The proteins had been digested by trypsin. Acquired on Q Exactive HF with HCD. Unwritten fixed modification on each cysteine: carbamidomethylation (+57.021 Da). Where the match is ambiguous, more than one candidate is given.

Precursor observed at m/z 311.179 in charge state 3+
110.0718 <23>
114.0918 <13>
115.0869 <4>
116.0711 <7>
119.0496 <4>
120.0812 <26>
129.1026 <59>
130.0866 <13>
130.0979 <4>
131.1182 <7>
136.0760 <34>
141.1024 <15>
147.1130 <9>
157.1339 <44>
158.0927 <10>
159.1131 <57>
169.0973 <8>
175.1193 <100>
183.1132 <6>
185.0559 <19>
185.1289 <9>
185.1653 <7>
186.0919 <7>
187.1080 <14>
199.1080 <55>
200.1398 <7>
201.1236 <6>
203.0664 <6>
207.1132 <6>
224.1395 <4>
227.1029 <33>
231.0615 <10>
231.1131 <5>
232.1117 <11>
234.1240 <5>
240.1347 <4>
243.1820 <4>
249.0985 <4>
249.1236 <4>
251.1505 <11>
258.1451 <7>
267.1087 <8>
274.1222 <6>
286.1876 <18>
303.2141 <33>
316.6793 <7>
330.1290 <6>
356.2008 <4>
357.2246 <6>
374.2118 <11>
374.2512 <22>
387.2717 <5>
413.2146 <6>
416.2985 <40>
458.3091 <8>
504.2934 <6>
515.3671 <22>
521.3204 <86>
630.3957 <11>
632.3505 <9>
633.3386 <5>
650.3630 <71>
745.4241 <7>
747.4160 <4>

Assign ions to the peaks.
175.12 [y1 +R] | 303.21 [y2 +K] | 416.30 [y3 +I] | 515.37 [y4 +V] | 630.40 [y5 +D] | 745.42 [y6 +D] | 187.11 [b2 +SV] | 158.09 [y1-NH3] | 286.19 [y2-NH3] | 200.14 [y3-NH3 2+] | 169.10 [b2-H2O] | 159.11 [a2] | 330.13 [VDD internal]

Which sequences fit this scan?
{"SVDDVIKR": "confident"}

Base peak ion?
The peak at m/z 175.1193 comes from y1, that is, the last residue (R), charge 1+.